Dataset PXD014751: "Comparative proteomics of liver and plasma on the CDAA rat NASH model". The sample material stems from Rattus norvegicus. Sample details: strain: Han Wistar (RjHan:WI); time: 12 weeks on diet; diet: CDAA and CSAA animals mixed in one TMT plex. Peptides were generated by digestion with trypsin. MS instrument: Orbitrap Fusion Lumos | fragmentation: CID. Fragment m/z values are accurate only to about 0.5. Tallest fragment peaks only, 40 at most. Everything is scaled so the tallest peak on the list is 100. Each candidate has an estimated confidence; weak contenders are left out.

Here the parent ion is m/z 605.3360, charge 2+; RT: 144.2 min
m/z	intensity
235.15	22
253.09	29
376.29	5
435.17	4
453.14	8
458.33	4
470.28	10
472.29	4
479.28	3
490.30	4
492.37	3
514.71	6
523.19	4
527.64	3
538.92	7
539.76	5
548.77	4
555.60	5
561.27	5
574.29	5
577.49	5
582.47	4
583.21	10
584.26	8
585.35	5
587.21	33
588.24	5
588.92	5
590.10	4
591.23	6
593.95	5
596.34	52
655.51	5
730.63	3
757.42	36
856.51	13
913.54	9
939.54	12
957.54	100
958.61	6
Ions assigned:
m/z 253.09: y(2) +PH
m/z 453.14: y(4) +VT
m/z 472.29: b(2) +[TMT6plex]-IE
m/z 585.35: b(3) +L
m/z 757.42: b(5) +GD
m/z 856.51: b(6) +V
m/z 957.54: b(7) +T
m/z 235.15: y(2)-18
m/z 435.17: y(4)-18
m/z 939.54: b(7)-18
m/z 596.34: precursor-18(2+)
m/z 958.61: b(7)+i
Call: [TMT6plex]-IELGDVTPH
How sure: 99%
PTMs: a TMT 6/10/11-plex tag on the N-terminus
Calculated mass: 1208.6604 Da
From protein: N-alpha-acetyltransferase 50 (Naa50, A0A8I5ZQ10)
Organism: Rattus norvegicus
Order taken from the database: I1-E2, G4-D5, P8-H9